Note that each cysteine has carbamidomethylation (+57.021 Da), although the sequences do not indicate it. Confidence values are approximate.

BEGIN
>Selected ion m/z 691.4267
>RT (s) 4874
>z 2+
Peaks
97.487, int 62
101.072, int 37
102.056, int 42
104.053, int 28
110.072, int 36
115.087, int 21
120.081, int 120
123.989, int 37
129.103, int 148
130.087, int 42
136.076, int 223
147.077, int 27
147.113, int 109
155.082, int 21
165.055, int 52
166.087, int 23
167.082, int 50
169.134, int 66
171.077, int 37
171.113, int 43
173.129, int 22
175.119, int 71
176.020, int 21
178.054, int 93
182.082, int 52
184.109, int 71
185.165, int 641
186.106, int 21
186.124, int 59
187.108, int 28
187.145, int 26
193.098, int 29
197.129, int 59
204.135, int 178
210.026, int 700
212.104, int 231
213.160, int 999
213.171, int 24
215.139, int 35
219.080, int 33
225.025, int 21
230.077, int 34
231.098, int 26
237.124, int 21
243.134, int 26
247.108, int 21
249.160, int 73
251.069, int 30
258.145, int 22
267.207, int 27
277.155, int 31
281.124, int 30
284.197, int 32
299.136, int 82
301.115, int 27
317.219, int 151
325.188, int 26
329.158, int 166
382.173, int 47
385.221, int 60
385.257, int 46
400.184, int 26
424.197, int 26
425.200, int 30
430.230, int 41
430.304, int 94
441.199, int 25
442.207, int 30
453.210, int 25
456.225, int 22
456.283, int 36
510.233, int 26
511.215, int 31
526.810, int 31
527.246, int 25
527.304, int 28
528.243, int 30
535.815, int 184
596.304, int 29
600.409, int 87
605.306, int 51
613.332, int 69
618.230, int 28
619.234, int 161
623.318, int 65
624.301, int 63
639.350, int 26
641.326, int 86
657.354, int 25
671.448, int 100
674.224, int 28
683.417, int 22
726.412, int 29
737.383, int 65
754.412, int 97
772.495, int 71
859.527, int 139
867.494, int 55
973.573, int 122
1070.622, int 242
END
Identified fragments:
147.113  y1 +K
204.135  y2 +G
317.219  y3 +I
430.304  y4 +I
600.409  y6 +GL
671.448  y7 +A
772.495  y8 +T
859.527  y9 +S
973.573  y10 +N
1070.622  y11 +P
535.815  y11++
213.160  b2 +IV
129.103  y1-H2O
130.087  y1-NH3
186.124  y2-H2O
187.108  y2-NH3
526.810  y11-H2O++
527.304  y11-NH3++
185.165  a2
169.134  internal VP-CO
171.113  internal GL
184.109  internal PN-CO
197.129  internal VP
212.104  internal PN
281.124  internal PNS-H2O
284.197  internal GLI
299.136  internal PNS
400.184  internal PNST
528.243  internal PNSTAG
Likeliest peptide: IVVPNSTAGLIIGK (0.99)
Modifications: none
Molecular formula: C63H112N16O18
Bonds covered: 11 of 13

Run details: Enzymatic digestion was performed using trypsin. Spectra were acquired by HCD fragmentation; the instrument was Q Exactive.